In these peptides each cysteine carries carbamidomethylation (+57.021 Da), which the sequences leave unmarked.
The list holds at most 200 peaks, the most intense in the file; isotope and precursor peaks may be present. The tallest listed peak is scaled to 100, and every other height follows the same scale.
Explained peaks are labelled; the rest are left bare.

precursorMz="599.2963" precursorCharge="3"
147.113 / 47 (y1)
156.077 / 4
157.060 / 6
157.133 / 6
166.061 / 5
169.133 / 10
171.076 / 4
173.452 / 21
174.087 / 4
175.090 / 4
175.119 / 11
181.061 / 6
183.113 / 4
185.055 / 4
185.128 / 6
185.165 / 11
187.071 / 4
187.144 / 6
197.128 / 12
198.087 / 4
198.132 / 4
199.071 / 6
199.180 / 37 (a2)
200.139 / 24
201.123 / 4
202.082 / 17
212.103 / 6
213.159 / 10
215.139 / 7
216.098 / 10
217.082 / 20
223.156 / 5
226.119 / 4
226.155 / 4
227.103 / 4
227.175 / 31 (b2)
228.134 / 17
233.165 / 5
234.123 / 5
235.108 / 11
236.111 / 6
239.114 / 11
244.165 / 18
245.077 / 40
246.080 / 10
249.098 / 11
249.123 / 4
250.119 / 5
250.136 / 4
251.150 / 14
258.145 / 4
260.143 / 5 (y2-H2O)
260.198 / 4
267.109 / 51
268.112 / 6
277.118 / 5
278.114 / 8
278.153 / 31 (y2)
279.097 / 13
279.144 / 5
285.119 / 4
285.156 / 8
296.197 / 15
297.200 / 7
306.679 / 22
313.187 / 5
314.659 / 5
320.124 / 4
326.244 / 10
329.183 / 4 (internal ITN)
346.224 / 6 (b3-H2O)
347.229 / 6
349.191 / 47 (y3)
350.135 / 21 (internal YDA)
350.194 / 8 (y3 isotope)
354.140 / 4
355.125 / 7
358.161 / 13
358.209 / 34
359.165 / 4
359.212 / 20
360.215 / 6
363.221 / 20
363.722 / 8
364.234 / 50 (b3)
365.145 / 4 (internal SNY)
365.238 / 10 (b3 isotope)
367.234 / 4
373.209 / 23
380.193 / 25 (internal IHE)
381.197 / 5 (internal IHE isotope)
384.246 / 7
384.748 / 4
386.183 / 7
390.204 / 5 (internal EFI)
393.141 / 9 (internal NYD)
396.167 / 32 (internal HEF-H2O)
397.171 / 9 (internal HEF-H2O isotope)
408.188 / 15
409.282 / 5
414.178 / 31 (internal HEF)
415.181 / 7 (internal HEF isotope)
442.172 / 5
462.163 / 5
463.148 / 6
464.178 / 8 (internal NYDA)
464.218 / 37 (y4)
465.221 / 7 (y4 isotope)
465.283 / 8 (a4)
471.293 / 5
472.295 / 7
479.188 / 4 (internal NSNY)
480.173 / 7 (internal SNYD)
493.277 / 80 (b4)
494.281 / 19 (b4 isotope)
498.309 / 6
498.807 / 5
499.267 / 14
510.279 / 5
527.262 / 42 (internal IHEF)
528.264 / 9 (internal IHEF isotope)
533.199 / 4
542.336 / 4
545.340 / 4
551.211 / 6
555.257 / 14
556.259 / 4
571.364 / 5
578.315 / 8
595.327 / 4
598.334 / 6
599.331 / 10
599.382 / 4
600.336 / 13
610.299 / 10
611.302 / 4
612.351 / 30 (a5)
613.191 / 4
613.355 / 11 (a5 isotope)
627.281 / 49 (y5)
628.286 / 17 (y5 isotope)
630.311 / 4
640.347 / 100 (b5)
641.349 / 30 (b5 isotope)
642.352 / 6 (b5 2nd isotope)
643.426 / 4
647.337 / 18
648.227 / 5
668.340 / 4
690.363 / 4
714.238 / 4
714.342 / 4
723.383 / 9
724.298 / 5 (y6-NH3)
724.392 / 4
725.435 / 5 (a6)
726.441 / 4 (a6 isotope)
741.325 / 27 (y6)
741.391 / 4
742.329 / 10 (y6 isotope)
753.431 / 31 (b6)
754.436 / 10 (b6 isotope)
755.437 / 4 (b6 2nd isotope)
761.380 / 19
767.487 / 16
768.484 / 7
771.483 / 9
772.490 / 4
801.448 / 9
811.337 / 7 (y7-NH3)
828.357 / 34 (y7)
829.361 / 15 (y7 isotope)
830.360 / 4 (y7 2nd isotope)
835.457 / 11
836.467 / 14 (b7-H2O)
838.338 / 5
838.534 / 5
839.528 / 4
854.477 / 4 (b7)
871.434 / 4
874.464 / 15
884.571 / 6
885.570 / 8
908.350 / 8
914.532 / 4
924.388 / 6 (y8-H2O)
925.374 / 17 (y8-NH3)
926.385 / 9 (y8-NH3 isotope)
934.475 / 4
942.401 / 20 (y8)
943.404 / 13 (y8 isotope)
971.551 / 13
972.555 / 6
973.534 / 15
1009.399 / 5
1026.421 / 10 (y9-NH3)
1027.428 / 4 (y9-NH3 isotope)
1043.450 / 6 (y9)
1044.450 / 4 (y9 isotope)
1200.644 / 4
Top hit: IIHEFITNSNYDAMK
Assignment confidence: 99%
Modifications: none | Monoisotopic mass: 1794.8611 Da | Mass error: +3.3 ppm | Matched intensity: 49% | Backbone bonds with an ion: 13 of 14 | Source protein: ParB/Sulfiredoxin domain-containing protein (HMPREF0397_1791, D5RF06) | Protein's organism: Fusobacterium nucleatum | Precursor neutral mass: 1794.867 Da
Probable second peptide in the scan: IAQLQNLIKR [z=2] - y1 at 175.119; b2 at 185.128; b3 at 313.187; y5 at 643.426; y6 at 771.483; y7 at 884.571

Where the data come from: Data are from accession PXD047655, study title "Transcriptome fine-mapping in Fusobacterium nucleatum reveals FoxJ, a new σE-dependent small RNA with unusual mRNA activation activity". The analysed material came from Fusobacterium nucleatum subsp. nucleatum ATCC 23726. Digestion of the proteins employed trypsin. Run on Orbitrap Fusion, fragmented with HCD.